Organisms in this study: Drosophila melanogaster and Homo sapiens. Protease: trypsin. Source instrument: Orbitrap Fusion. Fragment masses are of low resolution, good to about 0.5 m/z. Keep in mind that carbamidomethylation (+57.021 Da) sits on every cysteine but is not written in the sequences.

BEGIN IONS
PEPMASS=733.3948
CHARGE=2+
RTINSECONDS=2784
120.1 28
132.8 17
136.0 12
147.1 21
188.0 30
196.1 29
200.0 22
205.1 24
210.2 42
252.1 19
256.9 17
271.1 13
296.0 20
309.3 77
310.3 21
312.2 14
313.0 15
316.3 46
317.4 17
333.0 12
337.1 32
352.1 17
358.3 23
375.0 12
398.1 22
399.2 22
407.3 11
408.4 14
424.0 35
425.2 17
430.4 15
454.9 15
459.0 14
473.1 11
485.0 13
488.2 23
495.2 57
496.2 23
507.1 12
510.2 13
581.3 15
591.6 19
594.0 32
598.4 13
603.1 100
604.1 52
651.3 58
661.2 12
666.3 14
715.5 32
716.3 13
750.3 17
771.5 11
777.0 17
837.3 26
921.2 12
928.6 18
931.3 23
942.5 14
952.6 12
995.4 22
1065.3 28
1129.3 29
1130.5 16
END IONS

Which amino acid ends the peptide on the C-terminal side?
W, tryptophan.

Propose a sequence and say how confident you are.
[-17.0265]-QIAQAVGVLPPGFW
Estimated probability: 99%

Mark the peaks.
[(603.1, "y5"), (651.3, "b7"), (495.2, "b5"), (604.1, "y5+i"), (424.0, "b4"), (594.0, "b6"), (120.1, "Imm-F"), (205.1, "y1"), (488.2, "y4-H2O"), (496.2, "b5+i"), (296.0, "b3"), (352.1, "y2"), (750.3, "b8"), (942.5, "b10-H2O")]